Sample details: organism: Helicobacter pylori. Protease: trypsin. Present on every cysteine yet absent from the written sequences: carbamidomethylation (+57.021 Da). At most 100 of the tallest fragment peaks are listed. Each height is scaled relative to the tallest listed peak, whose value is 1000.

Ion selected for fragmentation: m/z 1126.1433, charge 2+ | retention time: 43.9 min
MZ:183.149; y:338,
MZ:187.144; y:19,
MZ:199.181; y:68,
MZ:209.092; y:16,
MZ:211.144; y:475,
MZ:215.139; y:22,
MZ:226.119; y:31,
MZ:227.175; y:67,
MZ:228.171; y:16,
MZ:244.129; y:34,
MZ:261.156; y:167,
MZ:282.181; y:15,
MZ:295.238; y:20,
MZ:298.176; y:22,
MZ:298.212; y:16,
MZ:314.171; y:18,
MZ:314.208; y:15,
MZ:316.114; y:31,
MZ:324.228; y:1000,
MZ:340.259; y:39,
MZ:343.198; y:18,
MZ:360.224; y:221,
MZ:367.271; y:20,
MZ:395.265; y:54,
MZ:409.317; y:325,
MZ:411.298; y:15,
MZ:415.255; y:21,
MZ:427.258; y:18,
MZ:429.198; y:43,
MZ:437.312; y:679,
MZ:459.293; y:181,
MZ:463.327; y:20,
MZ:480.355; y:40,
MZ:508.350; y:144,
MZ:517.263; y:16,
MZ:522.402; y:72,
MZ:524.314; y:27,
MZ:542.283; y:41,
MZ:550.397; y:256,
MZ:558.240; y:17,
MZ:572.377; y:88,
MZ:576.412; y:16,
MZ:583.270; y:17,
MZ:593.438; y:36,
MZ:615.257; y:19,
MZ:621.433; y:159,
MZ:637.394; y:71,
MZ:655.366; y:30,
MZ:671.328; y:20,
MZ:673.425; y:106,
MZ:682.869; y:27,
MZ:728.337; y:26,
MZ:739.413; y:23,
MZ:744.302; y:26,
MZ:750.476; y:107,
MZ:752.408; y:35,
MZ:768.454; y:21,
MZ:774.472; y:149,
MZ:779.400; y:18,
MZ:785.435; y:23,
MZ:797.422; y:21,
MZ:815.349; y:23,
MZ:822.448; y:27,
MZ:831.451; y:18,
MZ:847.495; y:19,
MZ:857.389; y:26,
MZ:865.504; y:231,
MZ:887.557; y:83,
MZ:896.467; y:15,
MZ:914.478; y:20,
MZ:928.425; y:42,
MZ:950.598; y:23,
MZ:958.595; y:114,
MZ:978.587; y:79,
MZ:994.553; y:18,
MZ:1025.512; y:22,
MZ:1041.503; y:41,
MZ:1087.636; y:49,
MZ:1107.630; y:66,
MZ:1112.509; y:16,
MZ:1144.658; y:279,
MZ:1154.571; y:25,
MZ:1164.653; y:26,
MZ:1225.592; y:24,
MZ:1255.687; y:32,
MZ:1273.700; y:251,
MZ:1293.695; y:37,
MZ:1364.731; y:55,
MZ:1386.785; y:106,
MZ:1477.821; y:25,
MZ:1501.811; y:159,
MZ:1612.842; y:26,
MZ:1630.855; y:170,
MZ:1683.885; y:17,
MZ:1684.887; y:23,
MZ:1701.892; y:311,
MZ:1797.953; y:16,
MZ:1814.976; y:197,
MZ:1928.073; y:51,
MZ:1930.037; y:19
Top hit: PLLIIAEDIEGEALTTLVVNK - 0.90
Formula: C102H175N23O33
Calculated monoisotopic mass: 2250.2723 Da
Precursor neutral mass: 2250.272 Da
Ions assigned: a2 = 183.149, int. LT-CO = 187.144, int. LL-CO = 199.181, b2 = 211.144, int. LT = 215.139, int. LL = 227.175, y2-NH3 = 244.129, y2 = 261.156, int. IIA = 298.212, int. IAE = 314.171, int. TLV = 314.208, int. AED = 316.114, b3 = 324.228, int. LLI = 340.259, y3-NH3 = 343.198, y3 = 360.224, a4 = 409.317, int. LIIA = 411.298, int. TTLV = 415.255, int. IIAE = 427.258, int. IAED = 429.198, b4 = 437.312, y4 = 459.293, a5 = 522.402, b5 = 550.397, y5 = 572.377, a6 = 593.438, b6 = 621.433, y6 = 673.425, b7 = 750.476, y7 = 774.472, b8-H2O = 847.495, b8 = 865.504, y8 = 887.557, a9 = 950.598, y9 = 958.595, b9 = 978.587, y10 = 1087.636, b10 = 1107.630, y11 = 1144.658, b11 = 1164.653, y12-H2O = 1255.687, y12 = 1273.700, b12 = 1293.695, b13 = 1364.731, y13 = 1386.785, b14 = 1477.821, y14 = 1501.811, y15-H2O = 1612.842, y15 = 1630.855, y16-H2O = 1683.885, y16-H2O+i = 1684.887, y16 = 1701.892, y17-NH3 = 1797.953, y17 = 1814.976, y18 = 1928.073